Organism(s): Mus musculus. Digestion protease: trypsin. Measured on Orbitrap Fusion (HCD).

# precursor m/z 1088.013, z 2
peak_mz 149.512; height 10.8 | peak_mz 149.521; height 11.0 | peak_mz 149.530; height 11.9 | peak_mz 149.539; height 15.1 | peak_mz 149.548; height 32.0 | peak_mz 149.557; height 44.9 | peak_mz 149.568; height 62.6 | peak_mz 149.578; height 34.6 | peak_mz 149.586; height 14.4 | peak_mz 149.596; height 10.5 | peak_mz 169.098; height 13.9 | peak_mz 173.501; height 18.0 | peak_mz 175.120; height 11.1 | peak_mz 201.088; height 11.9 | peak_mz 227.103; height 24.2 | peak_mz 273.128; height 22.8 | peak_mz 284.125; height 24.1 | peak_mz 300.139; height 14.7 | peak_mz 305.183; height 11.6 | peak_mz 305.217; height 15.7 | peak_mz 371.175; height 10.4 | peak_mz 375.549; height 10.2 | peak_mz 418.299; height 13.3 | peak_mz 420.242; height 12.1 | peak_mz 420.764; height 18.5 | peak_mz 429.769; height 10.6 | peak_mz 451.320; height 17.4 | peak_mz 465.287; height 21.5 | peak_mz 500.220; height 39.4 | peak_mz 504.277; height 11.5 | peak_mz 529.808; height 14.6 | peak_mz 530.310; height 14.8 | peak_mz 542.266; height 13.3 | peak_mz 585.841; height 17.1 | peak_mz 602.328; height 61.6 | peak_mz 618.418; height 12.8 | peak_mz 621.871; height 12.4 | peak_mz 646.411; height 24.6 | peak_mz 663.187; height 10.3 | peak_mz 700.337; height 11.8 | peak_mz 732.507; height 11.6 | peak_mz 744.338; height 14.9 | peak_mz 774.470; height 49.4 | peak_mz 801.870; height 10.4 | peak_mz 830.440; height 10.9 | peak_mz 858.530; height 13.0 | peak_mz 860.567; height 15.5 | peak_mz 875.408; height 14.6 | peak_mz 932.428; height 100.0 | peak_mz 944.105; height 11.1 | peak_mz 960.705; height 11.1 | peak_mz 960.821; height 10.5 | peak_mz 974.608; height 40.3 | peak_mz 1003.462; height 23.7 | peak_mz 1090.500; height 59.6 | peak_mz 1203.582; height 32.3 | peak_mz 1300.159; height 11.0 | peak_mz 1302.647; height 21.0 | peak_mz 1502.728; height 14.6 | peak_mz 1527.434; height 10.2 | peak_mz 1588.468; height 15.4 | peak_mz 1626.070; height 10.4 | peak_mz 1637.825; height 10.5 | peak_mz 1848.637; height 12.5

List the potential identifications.
- (ac)-MVTPAMAEVLSAGPESVAGC(cam)R, secure

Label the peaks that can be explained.
* 175.120 = y1
* 875.408 = y8
* 932.428 = y9
* 1003.462 = y10
* 1090.500 = y11
* 1203.582 = y12
* 1302.647 = y13
* 1502.728 = y15
* 273.128 = b2
* 542.266 = b5
* 744.338 = b7
* 284.125 = internal-GPE
* 300.139 = internal-PAM
* 371.175 = internal-PAMA
* 500.220 = internal-PAMAE

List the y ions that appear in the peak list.
y1, y8, y9, y10, y11, y12, y13 and y15.

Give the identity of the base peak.
m/z 932.428 = y9; the last 9 residues (GPESVAGCR), charge 1+.